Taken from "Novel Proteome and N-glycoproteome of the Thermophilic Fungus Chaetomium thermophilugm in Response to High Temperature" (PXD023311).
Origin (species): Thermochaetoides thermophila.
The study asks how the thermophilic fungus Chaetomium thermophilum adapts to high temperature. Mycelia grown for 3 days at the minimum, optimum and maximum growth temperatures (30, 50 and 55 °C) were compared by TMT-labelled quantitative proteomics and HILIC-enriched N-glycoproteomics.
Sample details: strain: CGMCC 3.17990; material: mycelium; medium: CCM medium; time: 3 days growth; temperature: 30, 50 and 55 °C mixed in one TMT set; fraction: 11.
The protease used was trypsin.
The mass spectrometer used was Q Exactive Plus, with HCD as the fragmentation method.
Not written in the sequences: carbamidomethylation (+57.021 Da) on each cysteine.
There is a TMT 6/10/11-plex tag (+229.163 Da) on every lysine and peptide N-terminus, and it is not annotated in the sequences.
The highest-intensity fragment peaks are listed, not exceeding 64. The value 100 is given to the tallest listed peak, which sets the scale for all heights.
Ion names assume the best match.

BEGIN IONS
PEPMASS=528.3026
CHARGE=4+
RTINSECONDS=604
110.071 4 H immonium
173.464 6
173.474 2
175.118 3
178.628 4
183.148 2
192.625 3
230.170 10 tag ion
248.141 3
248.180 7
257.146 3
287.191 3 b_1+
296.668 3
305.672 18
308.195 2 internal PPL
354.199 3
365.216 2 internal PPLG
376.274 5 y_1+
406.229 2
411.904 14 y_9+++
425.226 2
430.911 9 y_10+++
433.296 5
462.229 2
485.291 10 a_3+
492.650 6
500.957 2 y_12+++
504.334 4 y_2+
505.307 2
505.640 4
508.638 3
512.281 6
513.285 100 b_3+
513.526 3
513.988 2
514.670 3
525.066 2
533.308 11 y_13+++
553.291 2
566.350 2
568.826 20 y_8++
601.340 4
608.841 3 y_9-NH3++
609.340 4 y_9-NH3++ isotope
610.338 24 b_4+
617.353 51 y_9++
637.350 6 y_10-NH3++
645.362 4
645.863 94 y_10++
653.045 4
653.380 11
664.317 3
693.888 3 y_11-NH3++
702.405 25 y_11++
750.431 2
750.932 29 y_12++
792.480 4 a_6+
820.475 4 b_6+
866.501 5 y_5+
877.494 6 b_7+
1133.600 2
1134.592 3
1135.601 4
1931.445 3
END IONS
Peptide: GPEPPLGPGGRPQHQK (confidence 99%)
Chemical formula: C88[13C]8H154N26[15N]2O25 | Precursor error: -1.7 ppm | Explained intensity: 76% | Bonds covered: 10 of 15 | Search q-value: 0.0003 | Taxon: Chaetomium thermophilum | Residues whose order the peaks leave open: P2-E3, G9-R11, P12-H14